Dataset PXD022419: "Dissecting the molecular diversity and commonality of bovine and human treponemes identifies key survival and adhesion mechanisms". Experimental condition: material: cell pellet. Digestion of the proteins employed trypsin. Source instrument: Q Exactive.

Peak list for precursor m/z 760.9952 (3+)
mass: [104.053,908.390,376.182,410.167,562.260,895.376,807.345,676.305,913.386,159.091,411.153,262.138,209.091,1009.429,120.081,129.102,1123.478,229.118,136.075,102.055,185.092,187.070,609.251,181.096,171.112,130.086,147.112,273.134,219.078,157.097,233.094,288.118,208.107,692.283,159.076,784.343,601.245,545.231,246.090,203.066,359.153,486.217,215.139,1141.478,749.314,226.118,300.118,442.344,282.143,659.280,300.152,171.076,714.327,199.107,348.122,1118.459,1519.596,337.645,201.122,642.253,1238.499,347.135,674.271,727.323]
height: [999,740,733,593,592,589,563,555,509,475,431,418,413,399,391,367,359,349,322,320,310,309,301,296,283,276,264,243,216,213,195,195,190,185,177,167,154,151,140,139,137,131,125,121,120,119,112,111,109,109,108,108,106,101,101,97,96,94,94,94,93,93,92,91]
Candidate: QPSDPTTGEIDMTTMNWNDK (confidence 0.99)
Formula: C94H145N25O37S2 | Monoisotopic mass: 2279.9675 Da | Error: -1.6 ppm | Intensity explained: 84% | Bonds covered: 12 of 19 | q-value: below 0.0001 | Precursor neutral mass: 2279.964 Da | Residues the ladder does not order: Q1-P2, S3-T7, I10-M12
Fragment annotation: y1 +K = 147.112, y2 +D = 262.138, y3 +N = 376.182, y4 +W = 562.260, y5 +N = 676.305, y6 +M = 807.345, y7 +T = 908.390, y8 +T = 1009.429, y12++ = 749.314, b2 +QP = 226.118, b7 = 727.323, b8 +G = 784.343, b9 +E = 913.386, y1-H2O = 129.102, y1-NH3 = 130.086, y3-NH3 = 359.153, y4-NH3 = 545.231, y5-NH3 = 659.280, b2-H2O = 208.107, b2-NH3 = 209.091, b4-H2O = 410.167, b4-NH3 = 411.153, b6-NH3 = 609.251, b9-H2O = 895.376, b11-H2O = 1123.478, int(PS-CO) = 157.097, int(TG) = 159.076, int(PT-CO) = 171.112, int(PT-H2O) = 181.096, int(PS) = 185.092, int(GE) = 187.070, int(PT) = 199.107, int(ID-CO) = 201.122, int(SD) = 203.066, int(ID) = 229.118, int(MT) = 233.094, int(MN) = 246.090, int(PTT-H2O) = 282.143, int(TGE) = 288.118, int(PSD) = 300.118, int(PTT) = 300.152, int(TMN) = 347.135, int(DMT) = 348.122, int(PTTGE) = 486.217, imm(E) = 102.055, imm(M) = 104.053, imm(W) = 159.091